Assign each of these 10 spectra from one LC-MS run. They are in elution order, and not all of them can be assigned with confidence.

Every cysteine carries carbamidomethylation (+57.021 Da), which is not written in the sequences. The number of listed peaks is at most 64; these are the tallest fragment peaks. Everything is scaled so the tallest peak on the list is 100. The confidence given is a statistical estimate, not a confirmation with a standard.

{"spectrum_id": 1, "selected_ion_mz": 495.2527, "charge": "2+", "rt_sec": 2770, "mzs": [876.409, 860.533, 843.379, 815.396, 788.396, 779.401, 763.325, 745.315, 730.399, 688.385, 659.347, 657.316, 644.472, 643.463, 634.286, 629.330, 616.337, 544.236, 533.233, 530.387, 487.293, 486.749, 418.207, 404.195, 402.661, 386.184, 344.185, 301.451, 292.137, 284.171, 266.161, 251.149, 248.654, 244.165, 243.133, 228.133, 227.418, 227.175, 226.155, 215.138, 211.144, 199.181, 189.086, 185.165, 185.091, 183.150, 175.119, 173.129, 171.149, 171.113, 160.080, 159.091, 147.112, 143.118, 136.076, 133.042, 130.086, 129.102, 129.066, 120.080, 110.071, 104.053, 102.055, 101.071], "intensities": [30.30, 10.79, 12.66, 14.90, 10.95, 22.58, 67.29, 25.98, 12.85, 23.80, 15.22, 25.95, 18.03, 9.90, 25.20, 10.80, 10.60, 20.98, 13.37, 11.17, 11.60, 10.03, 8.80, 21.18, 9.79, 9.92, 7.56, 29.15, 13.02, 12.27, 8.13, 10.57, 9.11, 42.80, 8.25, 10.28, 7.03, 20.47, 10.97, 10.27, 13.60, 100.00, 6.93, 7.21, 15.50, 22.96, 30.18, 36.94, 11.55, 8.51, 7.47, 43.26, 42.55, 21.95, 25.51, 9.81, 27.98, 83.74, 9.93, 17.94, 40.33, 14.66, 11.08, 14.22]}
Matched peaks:
mz,ion
147.112,y1
244.165,y2
404.195,y3
533.233,y4
634.286,y5
763.325,y6
876.409,y7
227.175,b2
129.102,y1-H2O
130.086,y1-NH3
226.155,y2-H2O
386.184,y3-H2O
745.315,y6-H2O
199.181,a2
102.055,immonium E
133.042,immonium C(cam)
ID: LLETECPK
Assignment confidence: firm, 99%
Mods: only the fixed ones; Molecular formula: C42H72N10O15S; Calculated monoisotopic mass: 988.4899 Da; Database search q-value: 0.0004

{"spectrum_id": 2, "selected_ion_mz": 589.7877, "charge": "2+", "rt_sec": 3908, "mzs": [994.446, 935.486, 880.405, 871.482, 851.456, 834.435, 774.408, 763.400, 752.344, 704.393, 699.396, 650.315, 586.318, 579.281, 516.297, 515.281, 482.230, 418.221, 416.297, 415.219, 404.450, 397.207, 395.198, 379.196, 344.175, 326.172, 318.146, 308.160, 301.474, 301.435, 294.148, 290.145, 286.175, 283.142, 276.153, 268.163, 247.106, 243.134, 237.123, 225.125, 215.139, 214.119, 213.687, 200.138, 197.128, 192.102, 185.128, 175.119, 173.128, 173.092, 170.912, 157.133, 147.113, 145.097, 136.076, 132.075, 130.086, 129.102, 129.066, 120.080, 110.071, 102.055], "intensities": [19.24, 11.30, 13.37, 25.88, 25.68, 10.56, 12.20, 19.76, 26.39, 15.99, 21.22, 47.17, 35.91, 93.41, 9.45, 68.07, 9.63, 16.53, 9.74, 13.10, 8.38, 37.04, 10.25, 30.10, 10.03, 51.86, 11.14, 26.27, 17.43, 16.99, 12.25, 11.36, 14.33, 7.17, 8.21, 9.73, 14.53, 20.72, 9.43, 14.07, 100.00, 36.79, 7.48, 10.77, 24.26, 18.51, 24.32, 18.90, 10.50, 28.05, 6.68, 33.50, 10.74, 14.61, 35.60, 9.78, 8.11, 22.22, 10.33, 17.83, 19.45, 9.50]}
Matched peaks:
mz,ion
175.119,y1
418.221,y3
752.344,y6
880.405,y7
994.446,y8
185.128,b2
344.175,y2-NH3
157.133,a2
136.076,immonium Y
ID: AINQGNYGWR
Assignment confidence: good, 90%
Mods: none; Molecular formula: C52H75N17O15; Calculated monoisotopic mass: 1177.5629 Da; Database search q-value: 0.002
Probable second peptide in the scan: EITALAPSTM[+15.9949]K (2+, m/z 589.31): y1 147.113, b2 243.134, y2 294.148, y3 395.198, b4 415.219, y4 482.230, y5 579.281, y6 650.315, y7 763.400, y8 834.435, y9 935.486

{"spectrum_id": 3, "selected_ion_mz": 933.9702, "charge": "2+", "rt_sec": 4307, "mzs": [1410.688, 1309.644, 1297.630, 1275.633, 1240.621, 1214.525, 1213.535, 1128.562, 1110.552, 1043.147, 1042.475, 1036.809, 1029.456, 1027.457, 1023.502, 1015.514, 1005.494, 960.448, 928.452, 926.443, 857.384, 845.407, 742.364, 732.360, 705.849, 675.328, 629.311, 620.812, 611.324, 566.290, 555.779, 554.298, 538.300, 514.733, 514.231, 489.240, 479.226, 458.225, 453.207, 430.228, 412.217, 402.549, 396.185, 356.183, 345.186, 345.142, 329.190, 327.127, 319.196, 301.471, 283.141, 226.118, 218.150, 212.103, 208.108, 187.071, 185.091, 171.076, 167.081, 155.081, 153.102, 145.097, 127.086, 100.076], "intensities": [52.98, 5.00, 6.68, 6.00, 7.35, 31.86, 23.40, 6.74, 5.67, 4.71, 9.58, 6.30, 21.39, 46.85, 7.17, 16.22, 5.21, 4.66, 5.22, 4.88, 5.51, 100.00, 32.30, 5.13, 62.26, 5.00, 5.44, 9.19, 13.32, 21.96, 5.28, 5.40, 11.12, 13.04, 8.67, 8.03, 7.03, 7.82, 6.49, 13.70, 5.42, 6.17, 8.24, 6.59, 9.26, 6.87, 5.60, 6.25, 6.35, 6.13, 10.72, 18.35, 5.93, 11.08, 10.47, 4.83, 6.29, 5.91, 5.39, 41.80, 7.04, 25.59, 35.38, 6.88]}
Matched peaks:
mz,ion
218.150,y2
319.196,y3
479.226,y4
1309.644,y12
928.452,b9
1128.562,b11
1275.633,b12
1110.552,b11-H2O
555.779,b11-H2O²⁺
629.311,b12-H2O²⁺
ID: SQSVRPGTDVTFICTAK
Assignment confidence: good, 90%
Mods: only the fixed ones; Molecular formula: C79H131N23O27S; Calculated monoisotopic mass: 1865.9305 Da; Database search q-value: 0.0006

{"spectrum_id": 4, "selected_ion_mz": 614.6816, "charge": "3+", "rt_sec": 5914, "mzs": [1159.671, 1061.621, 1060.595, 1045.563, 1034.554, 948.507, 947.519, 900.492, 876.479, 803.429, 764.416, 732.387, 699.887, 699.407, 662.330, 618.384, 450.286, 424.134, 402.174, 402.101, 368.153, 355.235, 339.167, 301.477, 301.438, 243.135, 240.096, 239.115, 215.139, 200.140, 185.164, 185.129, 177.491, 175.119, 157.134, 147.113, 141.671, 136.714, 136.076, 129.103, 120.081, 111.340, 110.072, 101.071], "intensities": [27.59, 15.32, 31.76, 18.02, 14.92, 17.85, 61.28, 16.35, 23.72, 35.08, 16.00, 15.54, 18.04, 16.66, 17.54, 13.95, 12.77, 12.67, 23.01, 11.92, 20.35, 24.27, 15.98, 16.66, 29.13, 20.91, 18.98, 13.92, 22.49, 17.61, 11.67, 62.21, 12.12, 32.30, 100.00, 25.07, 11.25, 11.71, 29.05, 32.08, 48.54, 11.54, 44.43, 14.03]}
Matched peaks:
mz,ion
175.119,y1
618.384,y5
876.479,y7
947.519,y8
1060.595,y9
1159.671,y10
185.129,b2
699.887,y12-NH3²⁺
764.416,b7-H2O
157.134,a2
101.071,immonium Q
ID: AILEQQVLAEELTTKR
Assignment confidence: good, 90%
Mods: none; Molecular formula: C80H140N22O27; Calculated monoisotopic mass: 1841.0258 Da; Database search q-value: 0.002

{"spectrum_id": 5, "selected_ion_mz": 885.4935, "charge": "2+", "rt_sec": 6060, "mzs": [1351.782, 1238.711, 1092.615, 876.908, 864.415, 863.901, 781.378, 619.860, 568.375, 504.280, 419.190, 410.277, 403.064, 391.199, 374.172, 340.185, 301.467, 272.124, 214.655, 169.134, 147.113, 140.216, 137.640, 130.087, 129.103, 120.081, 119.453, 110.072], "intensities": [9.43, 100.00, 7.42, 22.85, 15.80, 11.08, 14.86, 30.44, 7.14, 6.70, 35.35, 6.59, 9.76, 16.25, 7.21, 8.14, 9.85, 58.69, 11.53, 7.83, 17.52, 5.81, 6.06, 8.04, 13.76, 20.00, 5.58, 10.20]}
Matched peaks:
mz,ion
147.113,y1
1238.711,y11
619.860,y11²⁺
1351.782,y12
272.124,b3
419.190,b4
129.103,y1-H2O
130.087,y1-NH3
391.199,a4
120.081,immonium F
ID: GDVFIPVESRPDVVLK
Assignment confidence: good, 90%
Mods: none; Molecular formula: C81H132N20O24; Calculated monoisotopic mass: 1768.9723 Da; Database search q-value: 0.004

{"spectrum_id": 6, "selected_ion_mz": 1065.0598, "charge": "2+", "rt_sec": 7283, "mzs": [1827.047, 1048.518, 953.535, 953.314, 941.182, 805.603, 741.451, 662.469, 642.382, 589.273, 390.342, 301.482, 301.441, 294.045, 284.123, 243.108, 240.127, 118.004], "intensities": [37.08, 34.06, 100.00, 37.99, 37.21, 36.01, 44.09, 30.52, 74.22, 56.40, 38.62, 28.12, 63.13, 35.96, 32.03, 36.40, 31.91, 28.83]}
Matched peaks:
mz,ion
642.382,y6
741.451,y7
953.535,y9
284.123,int PAD
ID: AIQTYQEAASLPDVPADLVK
Assignment confidence: tentative, 60%

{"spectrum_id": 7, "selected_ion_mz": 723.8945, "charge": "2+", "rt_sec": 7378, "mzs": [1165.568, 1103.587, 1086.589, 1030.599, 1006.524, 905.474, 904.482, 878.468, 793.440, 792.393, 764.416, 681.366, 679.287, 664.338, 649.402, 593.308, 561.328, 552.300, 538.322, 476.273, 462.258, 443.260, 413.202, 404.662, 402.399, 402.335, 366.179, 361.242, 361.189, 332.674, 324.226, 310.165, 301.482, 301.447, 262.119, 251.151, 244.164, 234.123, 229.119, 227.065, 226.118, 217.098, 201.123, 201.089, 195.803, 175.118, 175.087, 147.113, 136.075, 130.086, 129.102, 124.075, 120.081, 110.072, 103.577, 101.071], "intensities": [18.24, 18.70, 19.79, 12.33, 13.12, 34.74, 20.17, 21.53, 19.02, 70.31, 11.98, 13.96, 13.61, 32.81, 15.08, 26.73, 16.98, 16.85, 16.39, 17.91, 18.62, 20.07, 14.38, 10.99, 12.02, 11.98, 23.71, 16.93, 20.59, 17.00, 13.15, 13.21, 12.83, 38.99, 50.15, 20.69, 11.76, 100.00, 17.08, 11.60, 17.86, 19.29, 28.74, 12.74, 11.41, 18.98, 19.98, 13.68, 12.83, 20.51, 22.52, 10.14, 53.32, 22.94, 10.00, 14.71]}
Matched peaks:
mz,ion
147.113,y1
462.258,y4
561.328,y5
1086.589,y10
262.119,b2
361.189,b3
129.102,y1-H2O
130.086,y1-NH3
234.123,a2
324.226,int PII
413.202,int DSPI
538.322,int PIIVD
120.081,immonium F
ID: NFVDSPIIVDISK
Assignment confidence: good, 90%
Mods: none; Molecular formula: C66H107N15O21; Calculated monoisotopic mass: 1445.7766 Da; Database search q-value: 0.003

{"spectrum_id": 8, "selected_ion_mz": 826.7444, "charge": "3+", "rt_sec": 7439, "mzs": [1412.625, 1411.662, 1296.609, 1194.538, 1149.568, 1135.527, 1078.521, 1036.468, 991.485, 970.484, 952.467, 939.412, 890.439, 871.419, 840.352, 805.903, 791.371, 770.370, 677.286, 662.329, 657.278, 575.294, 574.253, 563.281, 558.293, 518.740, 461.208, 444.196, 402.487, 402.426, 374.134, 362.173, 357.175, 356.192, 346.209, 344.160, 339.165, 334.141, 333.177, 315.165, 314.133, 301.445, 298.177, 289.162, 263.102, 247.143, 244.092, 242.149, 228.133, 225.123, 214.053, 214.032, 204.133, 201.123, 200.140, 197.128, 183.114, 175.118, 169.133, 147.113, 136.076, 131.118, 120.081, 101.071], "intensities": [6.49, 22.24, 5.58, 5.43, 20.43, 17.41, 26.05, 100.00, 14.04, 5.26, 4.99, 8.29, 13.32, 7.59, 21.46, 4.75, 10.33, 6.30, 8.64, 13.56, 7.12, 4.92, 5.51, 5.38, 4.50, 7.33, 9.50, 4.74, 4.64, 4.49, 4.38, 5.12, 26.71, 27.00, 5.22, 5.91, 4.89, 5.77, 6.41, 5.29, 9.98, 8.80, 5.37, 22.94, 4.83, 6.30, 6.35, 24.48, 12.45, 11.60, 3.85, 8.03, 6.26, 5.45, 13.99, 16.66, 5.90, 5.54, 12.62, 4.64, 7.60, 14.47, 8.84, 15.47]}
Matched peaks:
mz,ion
175.118,y1
289.162,y3
461.208,y5
677.286,y7
840.352,y8
939.412,y9
1036.468,y10
518.740,y10²⁺
1135.527,y11
228.133,b2
356.192,b3
339.165,b3-NH3
200.140,a2
314.133,int PDT
344.160,int TPY-H2O
362.173,int TPY
574.253,int PDTPY
101.071,immonium Q
136.076,immonium Y
ID: NLQPDTPYTITVVPVYSEGDGGR
Assignment confidence: good, 90%
Mods: none; Molecular formula: C109H168N28O38; Calculated monoisotopic mass: 2477.2074 Da; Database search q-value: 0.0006

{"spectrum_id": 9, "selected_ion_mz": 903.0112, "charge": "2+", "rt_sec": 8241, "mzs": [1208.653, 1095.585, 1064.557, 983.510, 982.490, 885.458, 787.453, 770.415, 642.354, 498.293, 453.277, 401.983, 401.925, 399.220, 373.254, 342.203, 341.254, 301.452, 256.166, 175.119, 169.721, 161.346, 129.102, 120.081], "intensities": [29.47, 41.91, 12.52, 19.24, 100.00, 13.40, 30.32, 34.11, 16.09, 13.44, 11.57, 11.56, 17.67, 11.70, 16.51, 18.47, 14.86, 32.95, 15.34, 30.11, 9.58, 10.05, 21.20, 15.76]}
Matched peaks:
mz,ion
175.119,y1
642.354,y6
770.415,y7
885.458,y8
982.490,y9
1095.585,y10
1208.653,y11
256.166,b3
498.293,b5
129.102,a2
342.203,int VLE
ID: VGVLEVLLPDQPEAVAR
Assignment confidence: firm, 99%
Mods: none; Molecular formula: C81H137N21O25; Calculated monoisotopic mass: 1804.0094 Da; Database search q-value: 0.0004

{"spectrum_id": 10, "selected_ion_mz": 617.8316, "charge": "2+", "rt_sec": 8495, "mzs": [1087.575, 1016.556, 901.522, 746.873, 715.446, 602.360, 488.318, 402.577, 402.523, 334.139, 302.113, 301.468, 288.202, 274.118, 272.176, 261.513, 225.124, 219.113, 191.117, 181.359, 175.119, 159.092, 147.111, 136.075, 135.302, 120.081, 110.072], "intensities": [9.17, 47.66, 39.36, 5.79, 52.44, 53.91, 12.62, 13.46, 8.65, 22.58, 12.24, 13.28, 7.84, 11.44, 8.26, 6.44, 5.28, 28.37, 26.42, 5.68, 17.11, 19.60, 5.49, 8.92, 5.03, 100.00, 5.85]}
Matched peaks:
mz,ion
175.119,y1
288.202,y2
488.318,y4
602.360,y5
715.446,y6
901.522,y7
1016.556,y8
1087.575,y9
219.113,b2
334.139,b3
191.117,a2
274.118,int DW-CO
302.113,int DW
120.081,immonium F
159.092,immonium W
ID: FADWINSIIR
Assignment confidence: firm, 99%
Mods: none; Molecular formula: C58H87N15O15; Calculated monoisotopic mass: 1233.6506 Da; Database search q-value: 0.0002

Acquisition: The sample derives from Sus scrofa domesticus. Digestion was done with trypsin. Spectra from Q Exactive HF, fragmentation method HCD.